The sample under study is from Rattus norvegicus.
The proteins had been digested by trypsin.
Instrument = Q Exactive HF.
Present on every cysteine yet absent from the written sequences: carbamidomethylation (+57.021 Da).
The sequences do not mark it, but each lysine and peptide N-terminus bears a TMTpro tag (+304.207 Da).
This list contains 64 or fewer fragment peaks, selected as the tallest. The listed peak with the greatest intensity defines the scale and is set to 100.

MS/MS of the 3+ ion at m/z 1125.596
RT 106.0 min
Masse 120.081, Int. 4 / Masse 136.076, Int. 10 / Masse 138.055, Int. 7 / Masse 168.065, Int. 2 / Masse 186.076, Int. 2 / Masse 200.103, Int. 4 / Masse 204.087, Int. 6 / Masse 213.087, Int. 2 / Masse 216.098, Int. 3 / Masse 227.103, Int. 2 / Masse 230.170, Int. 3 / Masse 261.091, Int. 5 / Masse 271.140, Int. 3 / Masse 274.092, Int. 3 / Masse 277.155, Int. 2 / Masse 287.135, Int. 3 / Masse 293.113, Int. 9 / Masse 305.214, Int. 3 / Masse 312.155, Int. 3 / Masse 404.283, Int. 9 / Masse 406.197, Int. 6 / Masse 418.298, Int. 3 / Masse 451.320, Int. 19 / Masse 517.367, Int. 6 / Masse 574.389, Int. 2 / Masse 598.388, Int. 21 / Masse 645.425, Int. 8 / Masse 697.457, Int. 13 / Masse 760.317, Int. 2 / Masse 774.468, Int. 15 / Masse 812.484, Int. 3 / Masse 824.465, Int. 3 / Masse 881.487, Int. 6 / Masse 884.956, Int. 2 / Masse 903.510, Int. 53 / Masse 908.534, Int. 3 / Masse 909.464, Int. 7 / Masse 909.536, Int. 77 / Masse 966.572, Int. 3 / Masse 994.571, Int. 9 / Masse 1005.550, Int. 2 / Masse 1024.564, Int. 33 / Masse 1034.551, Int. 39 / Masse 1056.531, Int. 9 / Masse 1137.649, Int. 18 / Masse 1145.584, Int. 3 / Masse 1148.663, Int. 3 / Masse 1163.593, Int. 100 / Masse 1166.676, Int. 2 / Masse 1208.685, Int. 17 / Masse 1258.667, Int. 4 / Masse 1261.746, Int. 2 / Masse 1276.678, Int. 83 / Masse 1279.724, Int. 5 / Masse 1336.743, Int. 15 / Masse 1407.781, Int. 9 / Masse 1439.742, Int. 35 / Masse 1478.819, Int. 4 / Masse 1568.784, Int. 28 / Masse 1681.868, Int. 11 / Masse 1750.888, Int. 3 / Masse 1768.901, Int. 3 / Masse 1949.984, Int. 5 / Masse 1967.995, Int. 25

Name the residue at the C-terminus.
Lysine, i.e. K.

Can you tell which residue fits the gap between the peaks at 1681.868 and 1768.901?
The gap comes to 87.033. The residue that fits is serine (S), residue mass 87.032.

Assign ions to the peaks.
120.081: imm(F)
136.076: imm(Y)
200.103: int(QA)
213.087: int(DP)
216.098: int(SQ)
261.091: int(EM)
271.140: int(QAA)
277.155: int(LY)
287.135: int(SQA)
293.113: int(YE)
305.214: whole tag
312.155: int(PDV)
404.283: b1
406.197: int(ELY)
451.320: y1
517.367: b2
574.389: b3
598.388: y2
645.425: b4
697.457: y3
774.468: b5
812.484: y4
903.510: b6
909.536: y5
1024.564: y6
1034.551: b7
1137.649: y7
1145.584: b8-H2O
1163.593: b8
1208.685: y8
1258.667: b9-H2O
1276.678: b9
1279.724: y9
1336.743: y10
1407.781: y11
1439.742: b10
1478.819: y12
1568.784: b11
1681.868: b12
1750.888: b13-H2O
1768.901: b13
1949.984: b15-H2O
1967.995: b15

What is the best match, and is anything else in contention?
VLGAEEMELYELSQAAGAAIDPDVFK, probability 99%

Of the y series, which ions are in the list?
y1, y2, y3, y4, y5, y6, y7, y8, y9, y10, y11 and y12.

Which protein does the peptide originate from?
Mitotic spindle organizing protein 2B (Mzt2b, A0ABK0M5Y9), residues 33 to 58.

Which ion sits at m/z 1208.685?
The m/z 1208.685 peak is y8, meaning the last 8 residues (AIDPDVFK), charge 1+.

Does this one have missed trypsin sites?
Zero missed sites.